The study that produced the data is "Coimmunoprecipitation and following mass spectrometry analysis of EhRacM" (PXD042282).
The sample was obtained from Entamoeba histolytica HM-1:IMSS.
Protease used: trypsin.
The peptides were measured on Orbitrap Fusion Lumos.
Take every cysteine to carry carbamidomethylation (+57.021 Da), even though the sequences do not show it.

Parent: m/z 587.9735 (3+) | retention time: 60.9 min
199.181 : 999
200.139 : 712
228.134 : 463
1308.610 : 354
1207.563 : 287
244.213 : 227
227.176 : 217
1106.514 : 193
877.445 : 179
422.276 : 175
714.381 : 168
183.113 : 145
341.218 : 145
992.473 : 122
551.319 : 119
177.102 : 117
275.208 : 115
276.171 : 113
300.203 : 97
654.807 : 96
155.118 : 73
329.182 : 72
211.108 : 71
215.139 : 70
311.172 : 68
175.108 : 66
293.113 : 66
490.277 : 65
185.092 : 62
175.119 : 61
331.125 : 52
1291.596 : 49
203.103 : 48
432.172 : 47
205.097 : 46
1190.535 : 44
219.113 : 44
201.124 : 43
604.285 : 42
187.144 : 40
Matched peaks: 175.108 = int. TT-28 | 185.092 = int. TT-18 | 187.144 = int. LT-28 | 199.181 = a(2) | 200.139 = int. IN-28 | 203.103 = int. TT | 215.139 = int. LT | 227.176 = b(2) | 228.134 = int. IN | 275.208 = y(2) | 276.171 = int. FK | 293.113 = int. YE | 311.172 = int. NLT-18 | 329.182 = int. NLT | 331.125 = int. TND | 341.218 = b(3) | 422.276 = y(3) | 432.172 = int. TTND | 551.319 = y(4) | 604.285 = y(9)^2 | 654.807 = y(10)^2 | 714.381 = y(5) | 877.445 = y(6) | 992.473 = y(7) | 1106.514 = y(8) | 1190.535 = y(9)-17 | 1207.563 = y(9) | 1308.610 = y(10)
What it could be:
1. IINLTTNDYYEFKK, very strong
Precursor mass error: +0.1 ppm
Matched intensity: 83%
Cleavages seen: 11 of 13
Taxon: Entamoeba histolytica
Neutral mass: 1760.899 Da
Order taken from the database: none